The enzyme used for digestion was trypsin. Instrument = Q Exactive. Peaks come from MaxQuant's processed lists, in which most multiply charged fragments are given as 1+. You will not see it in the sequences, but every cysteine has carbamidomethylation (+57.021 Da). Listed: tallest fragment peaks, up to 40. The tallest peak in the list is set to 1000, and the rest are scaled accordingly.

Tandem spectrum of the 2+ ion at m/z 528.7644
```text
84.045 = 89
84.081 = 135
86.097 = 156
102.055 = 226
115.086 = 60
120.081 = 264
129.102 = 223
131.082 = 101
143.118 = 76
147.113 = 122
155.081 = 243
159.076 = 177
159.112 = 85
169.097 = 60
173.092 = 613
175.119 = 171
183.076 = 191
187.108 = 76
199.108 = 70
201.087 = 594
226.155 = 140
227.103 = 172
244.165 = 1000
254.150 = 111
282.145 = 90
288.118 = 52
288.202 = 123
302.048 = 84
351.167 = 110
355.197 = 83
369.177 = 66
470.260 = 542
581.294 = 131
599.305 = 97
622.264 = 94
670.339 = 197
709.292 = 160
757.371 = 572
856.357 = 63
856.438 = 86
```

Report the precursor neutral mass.
(m/z − 1.00728) × 2 = 1055.514 Da.

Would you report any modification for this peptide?
No reportable modification.

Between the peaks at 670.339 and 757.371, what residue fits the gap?
The spacing comes out at 87.032. That corresponds to serine (S), residue mass 87.032.

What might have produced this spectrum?
EAVSAEPEPK [99%]

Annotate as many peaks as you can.
ion	m/z
immonium E-H2O	84.045
immonium K-NH3	84.081
a1+	102.055
y1-H2O+	129.102
internal SA-CO	131.082
y1+	147.113
internal SA	159.076
internal VS-CO	159.112
internal VS-H2O	169.097
a2+	173.092
b2-H2O+	183.076
internal VS	187.108
internal EP-CO	199.108
b2+	201.087
y2-H2O+	226.155
internal EP	227.103
y2+	244.165
b3-H2O+	282.145
internal SAE	288.118
y3-H2O+	355.197
b4-H2O+	369.177
y4+	470.260
y5-H2O+	581.294
y5+	599.305
y6+	670.339
y7+	757.371
y8+	856.438

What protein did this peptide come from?
ubiquitinyl hydrolase 1 (Otud4, A0ABK0LA32), residues 966 to 975.

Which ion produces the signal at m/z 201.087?
The annotation at m/z 201.087 is b2+, which stands for the first 2 residues (EA), charge 1+.

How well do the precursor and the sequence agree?
Computed m/z 528.7640, giving +0.7 ppm error.